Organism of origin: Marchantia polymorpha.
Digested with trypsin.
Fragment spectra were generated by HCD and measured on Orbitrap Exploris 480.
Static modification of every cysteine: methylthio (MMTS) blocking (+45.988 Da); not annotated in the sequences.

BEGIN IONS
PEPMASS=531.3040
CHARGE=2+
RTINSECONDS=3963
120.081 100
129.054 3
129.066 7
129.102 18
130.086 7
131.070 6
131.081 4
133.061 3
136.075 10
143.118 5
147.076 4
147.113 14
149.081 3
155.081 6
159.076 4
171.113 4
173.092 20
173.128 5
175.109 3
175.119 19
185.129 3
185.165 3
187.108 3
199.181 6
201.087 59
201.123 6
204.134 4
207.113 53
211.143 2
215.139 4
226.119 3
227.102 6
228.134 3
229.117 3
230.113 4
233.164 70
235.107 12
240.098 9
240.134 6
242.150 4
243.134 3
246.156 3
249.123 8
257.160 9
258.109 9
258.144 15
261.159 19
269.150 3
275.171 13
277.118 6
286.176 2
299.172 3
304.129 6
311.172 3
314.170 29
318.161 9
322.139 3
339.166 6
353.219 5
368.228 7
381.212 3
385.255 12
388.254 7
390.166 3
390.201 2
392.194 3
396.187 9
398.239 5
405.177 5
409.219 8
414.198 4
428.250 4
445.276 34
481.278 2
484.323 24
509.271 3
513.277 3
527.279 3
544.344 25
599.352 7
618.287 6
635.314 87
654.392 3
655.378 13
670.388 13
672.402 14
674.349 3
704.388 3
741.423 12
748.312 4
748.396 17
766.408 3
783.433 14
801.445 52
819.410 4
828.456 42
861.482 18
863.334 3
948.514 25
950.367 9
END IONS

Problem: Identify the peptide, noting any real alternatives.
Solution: LFEQVGLQK
Match probability: 99%

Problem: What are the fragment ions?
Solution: 120.081 (immonium F), 129.102 (y1-H2O), 130.086 (y1-NH3), 147.113 (y1), 233.164 (a2), 257.160 (y2-H2O), 258.144 (y2-NH3), 261.159 (b2), 275.171 (y2), 299.172 (int GLQ), 388.254 (y3), 390.201 (b3), 398.239 (int QVGL), 405.177 (int FEQ), 414.198 (int EQVG), 428.250 (y4-NH3), 445.276 (y4), 544.344 (y5), 655.378 (y6-NH3), 672.402 (y6), 674.349 (b6), 783.433 (y7-H2O), 801.445 (y7), 948.514 (y8)
Probable second peptide in the scan: SFSAADVPIR/2 at m/z 531.78, with 175.119 (y1), 235.107 (b2), 322.139 (b3), 385.255 (y3), 484.323 (y4), 599.352 (y5), 670.388 (y6), 741.423 (y7), 828.456 (y8)